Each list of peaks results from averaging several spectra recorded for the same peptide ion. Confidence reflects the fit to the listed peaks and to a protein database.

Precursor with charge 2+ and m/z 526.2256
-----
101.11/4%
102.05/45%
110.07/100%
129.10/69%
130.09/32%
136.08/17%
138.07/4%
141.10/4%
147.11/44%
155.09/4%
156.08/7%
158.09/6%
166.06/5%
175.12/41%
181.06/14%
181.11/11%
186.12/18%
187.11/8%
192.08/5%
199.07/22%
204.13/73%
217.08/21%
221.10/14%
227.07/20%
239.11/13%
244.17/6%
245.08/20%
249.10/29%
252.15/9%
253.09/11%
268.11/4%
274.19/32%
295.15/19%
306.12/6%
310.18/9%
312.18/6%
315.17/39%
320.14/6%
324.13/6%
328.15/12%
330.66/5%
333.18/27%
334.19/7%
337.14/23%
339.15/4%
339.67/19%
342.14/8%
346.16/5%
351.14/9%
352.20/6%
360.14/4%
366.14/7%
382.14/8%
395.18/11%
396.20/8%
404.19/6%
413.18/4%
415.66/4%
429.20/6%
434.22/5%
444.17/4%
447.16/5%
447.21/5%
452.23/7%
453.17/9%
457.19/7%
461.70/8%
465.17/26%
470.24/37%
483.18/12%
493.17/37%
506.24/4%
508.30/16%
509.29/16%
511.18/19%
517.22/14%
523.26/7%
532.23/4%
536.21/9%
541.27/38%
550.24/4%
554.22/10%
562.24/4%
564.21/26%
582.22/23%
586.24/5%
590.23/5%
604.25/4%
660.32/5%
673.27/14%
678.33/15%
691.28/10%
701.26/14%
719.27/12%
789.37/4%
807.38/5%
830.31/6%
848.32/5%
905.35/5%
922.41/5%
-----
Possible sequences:
  EDEHAHEGK, probability 99%
Molecular formula: C42H62N14O18 | Calculated monoisotopic mass: 1050.4367 Da | From protein: Ferric uptake regulation protein (fur, P0A9A9) | Order not fixed by the main ion series: none
Peak labels:
101.11 → immonium K
102.05 → a1
110.07 → immonium H
129.10 → y1-H2O
130.09 → y1-NH3
147.11 → y1
186.12 → y2-H2O
187.11 → y2-NH3
204.13 → y2
217.08 → a2
227.07 → b2-H2O
245.08 → b2
306.12 → HEG-H2O internal
315.17 → y3-H2O
324.13 → HEG internal
330.66 → y6-H2O 2+
333.18 → y3
334.19 → y3 M+1
339.67 → y6 2+
346.16 → HAH internal
351.14 → b6-H2O 2+
360.14 → b6 2+
382.14 → DEH internal
395.18 → y7-H2O 2+
404.19 → y7 2+
415.66 → b7-H2O 2+
444.17 → b8-H2O 2+
452.23 → y4-H2O
453.17 → b8 2+
461.70 → y8 2+
470.24 → y4
483.18 → a4
493.17 → b4-H2O
511.18 → b4
517.22 → precursor-H2O 2+
523.26 → y5-H2O
541.27 → y5
554.22 → a5
564.21 → b5-H2O
582.22 → b5
660.32 → y6-H2O
678.33 → y6
691.28 → a6
701.26 → b6-H2O
719.27 → b6
789.37 → y7-H2O
807.38 → y7
830.31 → b7-H2O
848.32 → b7
905.35 → b8
922.41 → y8

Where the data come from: The specimen is from Escherichia coli. Ion dissociation was performed by HCD.